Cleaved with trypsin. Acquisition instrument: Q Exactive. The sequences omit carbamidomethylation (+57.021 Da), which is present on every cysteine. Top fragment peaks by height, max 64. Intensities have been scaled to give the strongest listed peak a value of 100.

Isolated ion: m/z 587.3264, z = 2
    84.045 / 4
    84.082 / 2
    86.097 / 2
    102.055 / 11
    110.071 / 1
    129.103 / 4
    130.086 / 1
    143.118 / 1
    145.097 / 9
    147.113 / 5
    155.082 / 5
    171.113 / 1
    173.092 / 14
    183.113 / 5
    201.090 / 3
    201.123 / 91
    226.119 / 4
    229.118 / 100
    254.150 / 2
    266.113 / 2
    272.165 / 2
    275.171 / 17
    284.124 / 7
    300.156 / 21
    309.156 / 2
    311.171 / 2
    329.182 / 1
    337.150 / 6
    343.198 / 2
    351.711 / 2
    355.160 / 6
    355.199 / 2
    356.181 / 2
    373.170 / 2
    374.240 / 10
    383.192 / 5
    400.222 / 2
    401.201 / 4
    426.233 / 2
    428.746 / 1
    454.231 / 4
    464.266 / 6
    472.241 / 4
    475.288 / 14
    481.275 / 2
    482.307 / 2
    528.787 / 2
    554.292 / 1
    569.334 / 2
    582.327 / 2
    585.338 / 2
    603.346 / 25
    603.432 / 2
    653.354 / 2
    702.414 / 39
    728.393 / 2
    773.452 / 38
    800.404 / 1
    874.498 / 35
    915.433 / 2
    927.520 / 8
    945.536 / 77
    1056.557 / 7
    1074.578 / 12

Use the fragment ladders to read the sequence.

Precursor m/z = 587.3264, charge = 2+, neutral mass = 1172.638 Da.

The y series is read from the C-terminus and starts from water plus a proton (19.018):
y1 147.113: +128.095 = K
y(n) 275.171: +128.058 = tentatively Q, or A + G, order unknown
y(n) 374.240: +99.069 = V
y(n) 475.288: +101.048 = T
y(n) 603.346: +128.058 = Q
y(n) 702.414: +99.068 = V
y(n) 773.452: +71.038 = A
y(n) 874.498: +101.046 = T
y(n) 945.536: +71.038 = A
y(n) 1074.578: +129.042 = E
Gap from the last y ion to MH+: 99.07 = V

b ions, from the N-terminus, starting at a proton (1.007):
b2 229.118: +228.111 = tentatively D + L/I, or E + V, or M + P, order unknown
b3 300.156: +71.038 = A
b4 401.201: +101.045 = T
b5 472.241: +71.040 = A

The steps fix VEATAVQTV[gap 128.058]K, where a mass stands for residues that they leave open.

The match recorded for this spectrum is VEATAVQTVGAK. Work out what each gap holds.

GA weighs 128.059, for the gap of 128.058.
Its calculated mass is 1172.640 Da, and the precursor gives 1172.638.

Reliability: high
Peak annotations:
* 84.045 = imm(E-H2O)
* 84.082 = imm(K-NH3)
* 102.055 = imm(E)
* 129.103 = y1-H2O
* 130.086 = y1-NH3
* 143.118 = AV-CO internal
* 145.097 = AT-CO internal
* 147.113 = y1
* 155.082 = AT-H2O internal
* 171.113 = AV internal
* 173.092 = AT internal
* 201.123 = a2
* 229.118 = b2
* 275.171 = y3
* 300.156 = b3
* 311.171 = VQT-H2O internal
* 329.182 = VQT internal
* 343.198 = y7-NH3²⁺
* 351.711 = y7²⁺
* 373.170 = EATA internal
* 374.240 = y4
* 383.192 = b4-H2O
* 401.201 = b4
* 428.746 = y9-H2O²⁺
* 454.231 = b5-H2O
* 464.266 = y10-H2O²⁺
* 472.241 = b5
* 475.288 = y5
* 528.787 = y11-H2O²⁺
* 585.338 = y6-H2O
* 603.346 = y6
* 702.414 = y7
* 773.452 = y8
* 874.498 = y9
* 927.520 = y10-H2O
* 945.536 = y10
* 1074.578 = y11